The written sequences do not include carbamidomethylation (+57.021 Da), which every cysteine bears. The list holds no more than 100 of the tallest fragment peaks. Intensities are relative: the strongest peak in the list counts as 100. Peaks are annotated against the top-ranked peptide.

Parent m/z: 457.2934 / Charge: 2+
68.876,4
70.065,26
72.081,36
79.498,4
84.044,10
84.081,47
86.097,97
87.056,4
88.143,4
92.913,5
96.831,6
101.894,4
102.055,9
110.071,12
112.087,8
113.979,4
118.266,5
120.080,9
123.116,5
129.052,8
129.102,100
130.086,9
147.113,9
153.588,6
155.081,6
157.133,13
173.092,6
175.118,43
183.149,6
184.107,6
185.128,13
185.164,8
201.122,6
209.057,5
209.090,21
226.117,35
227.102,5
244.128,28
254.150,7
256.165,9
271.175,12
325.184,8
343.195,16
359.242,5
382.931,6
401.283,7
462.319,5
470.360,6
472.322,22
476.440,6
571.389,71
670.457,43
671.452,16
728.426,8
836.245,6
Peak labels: immonium V (72.081) | immonium K-NH3 (84.081) | immonium L/I (86.097) | immonium R-NH3 (112.087) | internal AL-CO (157.133) | y1 (175.118) | internal AL (185.128) | b2-H2O (226.117) | b2-NH3 (227.102) | b2 (244.128) | y2-NH3 (271.175) | b3-H2O (325.184) | b3 (343.195) | y3 (401.283) | y4 (472.322) | y5 (571.389) | y6 (670.457)
Best hit: DKVVALIR
Confidence: confident, 99%
Calculated monoisotopic mass: 912.5757 Da; Share of listed intensity explained: 57%; Backbone bonds with an ion: 5 of 7; Protein: C-methyltransferase (NITMOv2_3502, A0A0K2GGB2); Taxon: Nitrospira moscoviensis; Measured neutral mass: 912.572 Da; Residues whose order the peaks leave open: D1-K2

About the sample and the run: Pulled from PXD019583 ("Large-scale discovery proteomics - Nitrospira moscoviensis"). The sample under study is from Nitrospira moscoviensis. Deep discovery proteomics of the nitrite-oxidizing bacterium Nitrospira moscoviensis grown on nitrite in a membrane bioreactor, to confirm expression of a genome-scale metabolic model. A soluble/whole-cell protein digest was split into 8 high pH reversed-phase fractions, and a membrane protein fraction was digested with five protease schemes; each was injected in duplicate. Sample conditions: run type: fraction series; strain: M-1; genome: NZ_CP011801.1; material: cells; medium: NOB mineral salts medium with nitrite; setting: membrane bioreactor, steady state; extract: soluble protein fraction, high pH reversed-phase fractionated; fraction: high pH fraction 8. Digestion protease: trypsin. The mass spectrometer was Q Exactive.